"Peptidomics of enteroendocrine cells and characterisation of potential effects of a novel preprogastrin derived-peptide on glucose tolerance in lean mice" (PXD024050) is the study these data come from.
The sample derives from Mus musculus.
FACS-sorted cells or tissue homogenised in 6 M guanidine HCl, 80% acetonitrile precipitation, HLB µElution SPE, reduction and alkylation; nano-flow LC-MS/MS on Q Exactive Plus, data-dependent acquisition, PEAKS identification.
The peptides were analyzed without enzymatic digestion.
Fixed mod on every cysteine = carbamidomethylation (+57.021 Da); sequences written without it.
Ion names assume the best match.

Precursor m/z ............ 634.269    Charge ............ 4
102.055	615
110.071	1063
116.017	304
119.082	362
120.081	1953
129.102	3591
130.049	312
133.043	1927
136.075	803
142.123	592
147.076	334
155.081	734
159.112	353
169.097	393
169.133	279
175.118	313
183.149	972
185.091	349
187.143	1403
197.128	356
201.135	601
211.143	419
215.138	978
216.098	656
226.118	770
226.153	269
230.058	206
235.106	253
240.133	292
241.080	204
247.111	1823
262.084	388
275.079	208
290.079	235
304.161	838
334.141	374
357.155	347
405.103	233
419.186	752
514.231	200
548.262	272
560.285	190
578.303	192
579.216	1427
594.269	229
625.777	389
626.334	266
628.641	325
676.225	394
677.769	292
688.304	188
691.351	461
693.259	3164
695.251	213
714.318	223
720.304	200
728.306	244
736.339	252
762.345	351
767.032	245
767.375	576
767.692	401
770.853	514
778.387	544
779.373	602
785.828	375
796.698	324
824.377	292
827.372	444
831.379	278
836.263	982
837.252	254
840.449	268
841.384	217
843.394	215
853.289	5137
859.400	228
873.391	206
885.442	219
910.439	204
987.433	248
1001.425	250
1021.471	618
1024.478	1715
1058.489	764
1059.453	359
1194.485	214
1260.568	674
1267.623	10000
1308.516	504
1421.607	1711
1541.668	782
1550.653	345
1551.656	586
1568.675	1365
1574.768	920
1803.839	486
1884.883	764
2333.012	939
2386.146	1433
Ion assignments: 304.161 y2 +RE, 419.186 y3 +D, 579.216 y4 +C, 693.259 y5 +N, 853.289 y6 +C, 215.138 b2 +IT, 1421.607 b12, 1568.675 b13 +F, 841.384 b14(2+) +I, 130.049 y1-H2O, 836.263 y6-NH3, 197.128 b2-H2O, 357.155 b3-H2O, 1550.653 b13-H2O, 1551.656 b13-NH3, 187.143 a2, 405.103 internal-CED, 102.055 immonium E, 120.081 immonium F, 133.043 immonium C(cam)
Peptide candidates:
- ITCSAKNNKCEDFICNCDRE (prob. 90%)
Mods: only the fixed ones
Share of listed intensity explained: 34%
Protein match: Phospholipase A2 (Pla2g1b, Q9Z0Y2)
Protein's organism: Mus musculus
Observed mass: 2533.047 Da
Order not fixed by the main ion series: I1-T2, C3-D12, R19-E20